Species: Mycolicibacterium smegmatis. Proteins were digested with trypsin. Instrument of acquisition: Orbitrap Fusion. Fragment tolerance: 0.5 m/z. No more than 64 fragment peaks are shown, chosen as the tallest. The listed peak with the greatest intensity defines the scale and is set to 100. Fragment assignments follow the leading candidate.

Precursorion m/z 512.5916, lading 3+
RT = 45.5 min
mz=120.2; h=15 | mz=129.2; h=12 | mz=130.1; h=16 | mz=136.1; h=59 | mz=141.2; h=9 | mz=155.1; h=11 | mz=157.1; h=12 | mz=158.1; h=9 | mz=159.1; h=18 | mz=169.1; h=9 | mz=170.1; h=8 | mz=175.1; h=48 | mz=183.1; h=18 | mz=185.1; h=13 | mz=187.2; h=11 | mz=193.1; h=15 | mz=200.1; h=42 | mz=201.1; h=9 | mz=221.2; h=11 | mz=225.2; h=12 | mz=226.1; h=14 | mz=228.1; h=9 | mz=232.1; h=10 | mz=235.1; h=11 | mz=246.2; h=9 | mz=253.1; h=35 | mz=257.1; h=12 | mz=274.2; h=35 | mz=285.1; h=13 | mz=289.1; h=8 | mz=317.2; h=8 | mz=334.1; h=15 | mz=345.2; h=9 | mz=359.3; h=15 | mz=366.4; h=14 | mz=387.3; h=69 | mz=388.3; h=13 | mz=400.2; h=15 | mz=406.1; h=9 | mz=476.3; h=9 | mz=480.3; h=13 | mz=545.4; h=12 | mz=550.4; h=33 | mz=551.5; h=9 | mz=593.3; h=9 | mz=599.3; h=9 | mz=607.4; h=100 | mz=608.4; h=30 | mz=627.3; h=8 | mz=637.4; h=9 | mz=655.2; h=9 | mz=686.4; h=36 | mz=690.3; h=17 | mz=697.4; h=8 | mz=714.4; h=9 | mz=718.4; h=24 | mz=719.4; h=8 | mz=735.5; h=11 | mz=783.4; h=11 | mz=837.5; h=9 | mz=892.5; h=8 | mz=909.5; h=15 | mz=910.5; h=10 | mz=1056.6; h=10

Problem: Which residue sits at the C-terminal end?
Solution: That is arginine (R).

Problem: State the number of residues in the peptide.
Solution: Number of residues: 13.

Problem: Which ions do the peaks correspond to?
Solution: 175.1 y1 +R | 274.2 y2 +V | 387.3 y3 +L | 550.4 y4 +Y | 607.4 y5 +G | 735.5 y6 +Q | 909.5 y8 +SS | 1056.6 y9 +F | 655.2 y11²⁺ +DH | 228.1 b2 +NL | 480.3 b4 +DH | 627.3 b5 +F | 714.4 b6 +S | 157.1 y1-H2O | 892.5 y8-NH3 | 783.4 b7-H2O | 200.1 a2 | 599.3 a5 | 120.2 imm. F | 136.1 imm. Y | 388.3 y3 M+1 | 551.5 y4 M+1 | 608.4 y5 M+1 | 910.5 y8 M+1

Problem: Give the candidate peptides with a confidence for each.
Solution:
- NLDHFSSQGYLVR [99%]